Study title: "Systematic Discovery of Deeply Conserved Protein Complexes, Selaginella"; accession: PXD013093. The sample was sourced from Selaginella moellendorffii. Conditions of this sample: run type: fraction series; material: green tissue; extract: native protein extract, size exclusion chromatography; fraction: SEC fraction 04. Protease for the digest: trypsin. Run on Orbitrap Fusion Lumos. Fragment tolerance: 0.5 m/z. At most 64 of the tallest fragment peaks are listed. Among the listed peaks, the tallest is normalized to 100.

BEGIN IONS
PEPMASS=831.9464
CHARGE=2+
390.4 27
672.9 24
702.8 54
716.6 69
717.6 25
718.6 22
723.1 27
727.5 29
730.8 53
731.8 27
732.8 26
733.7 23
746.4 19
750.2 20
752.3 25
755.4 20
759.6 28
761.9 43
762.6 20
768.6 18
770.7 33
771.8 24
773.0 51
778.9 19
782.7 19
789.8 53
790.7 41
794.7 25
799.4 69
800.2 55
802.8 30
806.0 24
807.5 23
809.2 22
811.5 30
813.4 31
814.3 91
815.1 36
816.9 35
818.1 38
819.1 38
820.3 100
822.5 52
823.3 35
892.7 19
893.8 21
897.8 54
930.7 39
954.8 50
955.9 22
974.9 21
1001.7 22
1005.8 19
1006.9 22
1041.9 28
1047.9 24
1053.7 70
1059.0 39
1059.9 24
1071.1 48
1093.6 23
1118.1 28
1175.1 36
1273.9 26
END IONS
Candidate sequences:
  VSGFDVQSINLISAGR [0.90]
Modified residues: none
Theoretical neutral mass: 1661.8737 Da
Precursor error: +2.7 ppm
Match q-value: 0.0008
Residues whose order the peaks leave open: S2-V6, S8-I9, S13-R16
Fragment ions:
m/z 390.4: y4+
m/z 716.6: b7-NH3+
m/z 717.6: b7-NH3+ iso1
m/z 730.8: y7+
m/z 731.8: y7+ iso1
m/z 782.7: y15++
m/z 930.7: y9+
m/z 1047.9: b10+
m/z 1059.0: y10+
m/z 1059.9: y10+ iso1
m/z 1273.9: b12+